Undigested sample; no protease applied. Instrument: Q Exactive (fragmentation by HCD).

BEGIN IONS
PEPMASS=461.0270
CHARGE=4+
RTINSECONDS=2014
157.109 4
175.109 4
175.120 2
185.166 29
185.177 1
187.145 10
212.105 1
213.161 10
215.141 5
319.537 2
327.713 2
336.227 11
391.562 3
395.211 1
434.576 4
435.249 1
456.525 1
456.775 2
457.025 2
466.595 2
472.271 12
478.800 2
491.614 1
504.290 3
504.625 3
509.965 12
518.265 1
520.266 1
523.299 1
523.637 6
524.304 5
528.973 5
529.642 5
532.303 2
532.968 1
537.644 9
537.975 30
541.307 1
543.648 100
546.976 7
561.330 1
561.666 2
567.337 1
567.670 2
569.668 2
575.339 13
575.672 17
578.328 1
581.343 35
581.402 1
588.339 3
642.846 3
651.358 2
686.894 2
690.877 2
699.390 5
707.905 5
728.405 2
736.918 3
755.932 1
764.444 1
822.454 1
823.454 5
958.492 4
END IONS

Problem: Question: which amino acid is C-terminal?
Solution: Residue: arginine (R).

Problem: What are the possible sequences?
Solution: VLTLLESEREARRLR
Match confidence: 99%
Alternative assignments: n/a

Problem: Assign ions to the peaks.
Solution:
| m/z | ion |
|---|---|
| 543.65 | y13^3 |
| 581.34 | y14^3 |
| 185.17 | a2 |
| 509.97 | y12^3 |
| 472.27 | y11^3 |
| 336.23 | y5^2 |
| 187.15 | internal LT-CO |
| 213.16 | b2 |
| 699.39 | b12^2 |
| 215.14 | internal LT |
| 707.91 | y11^2 |
| 434.58 | y10^3 |
| 157.11 | y1-H2O |
| 391.56 | y9^3 |
| 642.85 | y10-NH3^2 |
| 175.12 | y1 |
| 456.78 | precursor-H2O^4 isotope |
| 690.88 | b12-NH3^2 |
| 327.71 | y5-NH3^2 |
| 651.36 | y10^2 |
| 478.80 | y7^2 |
| 466.60 | b12^3 |
| 457.03 | precursor-H2O^4 2nd isotope |
| 319.54 | y7^3 |
| 755.93 | y12-NH3^2 |
| 578.33 | y9-NH3^2 |
| 764.44 | y12^2 |
| 456.53 | precursor-H2O^4 |

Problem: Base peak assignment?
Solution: m/z 543.648 is identified as y13^3, representing the last 13 residues (TLLESEREARRLR), charge 3+.

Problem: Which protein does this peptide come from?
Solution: Small ribosomal subunit protein eS28 (RPS28, P62857), residues 55 to 69.

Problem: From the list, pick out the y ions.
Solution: y1, y5, y7, y9, y10, y11, y12, y13 and y14.